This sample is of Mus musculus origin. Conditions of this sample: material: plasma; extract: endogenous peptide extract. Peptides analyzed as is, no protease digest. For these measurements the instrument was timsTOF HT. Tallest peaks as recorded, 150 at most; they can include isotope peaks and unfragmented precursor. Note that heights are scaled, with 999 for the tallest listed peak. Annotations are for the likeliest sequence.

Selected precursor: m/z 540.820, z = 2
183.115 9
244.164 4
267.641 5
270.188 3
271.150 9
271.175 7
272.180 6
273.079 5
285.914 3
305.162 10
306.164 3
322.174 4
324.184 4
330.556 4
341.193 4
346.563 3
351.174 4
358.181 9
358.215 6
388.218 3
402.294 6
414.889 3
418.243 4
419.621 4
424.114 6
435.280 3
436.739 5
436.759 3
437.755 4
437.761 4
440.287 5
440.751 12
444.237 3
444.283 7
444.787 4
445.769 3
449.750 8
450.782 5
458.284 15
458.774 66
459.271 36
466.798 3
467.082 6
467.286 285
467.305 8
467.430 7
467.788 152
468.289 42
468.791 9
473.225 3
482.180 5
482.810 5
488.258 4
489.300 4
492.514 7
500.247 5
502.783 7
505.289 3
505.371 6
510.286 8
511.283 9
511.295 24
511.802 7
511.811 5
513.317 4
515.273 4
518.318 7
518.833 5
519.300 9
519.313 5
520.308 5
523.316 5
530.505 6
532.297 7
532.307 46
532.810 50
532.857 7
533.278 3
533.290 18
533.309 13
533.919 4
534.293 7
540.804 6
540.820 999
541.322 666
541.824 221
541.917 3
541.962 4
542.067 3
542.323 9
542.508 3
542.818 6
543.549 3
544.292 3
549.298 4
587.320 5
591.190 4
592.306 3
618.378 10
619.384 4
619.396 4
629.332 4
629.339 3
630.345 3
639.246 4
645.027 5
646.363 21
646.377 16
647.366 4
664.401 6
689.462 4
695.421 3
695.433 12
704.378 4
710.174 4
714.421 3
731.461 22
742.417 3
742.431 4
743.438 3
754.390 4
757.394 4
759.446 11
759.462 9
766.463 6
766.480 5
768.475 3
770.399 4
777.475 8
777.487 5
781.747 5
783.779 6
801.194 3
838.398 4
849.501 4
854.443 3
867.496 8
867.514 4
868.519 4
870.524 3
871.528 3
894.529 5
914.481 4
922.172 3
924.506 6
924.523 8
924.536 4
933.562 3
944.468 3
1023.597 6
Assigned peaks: 435.280 y3 +IRF; 695.433 y5 +FI; 766.463 y6 +A; 867.514 y7 +T; 924.536 y8 +G; 533.290 b5; 646.363 b6 +I; 759.446 b7 +I; 458.284 b8++ +R; 305.162 y2-NH3; 418.243 y3-NH3; 849.501 y7-H2O; 515.273 b5-H2O; 629.332 b6-NH3; 742.431 b7-NH3; 505.289 a5; 618.378 a6; 731.461 a7; 532.307 precursor-NH3++; 540.820 precursor++; 306.164 y2-NH3 M+1; 532.810 precursor-NH3++ M+1; 534.293 b5 M+1; 541.322 precursor++ M+1; 541.824 precursor++ M+2; 619.384 a6 M+1; 647.366 b6 M+1; 743.438 b7-NH3 M+1; 868.519 y7 M+1
Candidate peptides:
1. RGTAFIIRF, probability 99%
Modifications: none
Monoisotopic mass: 1079.6240 Da
Matched intensity: 64%
Species: Mus musculus
Measured neutral mass: 1079.625 Da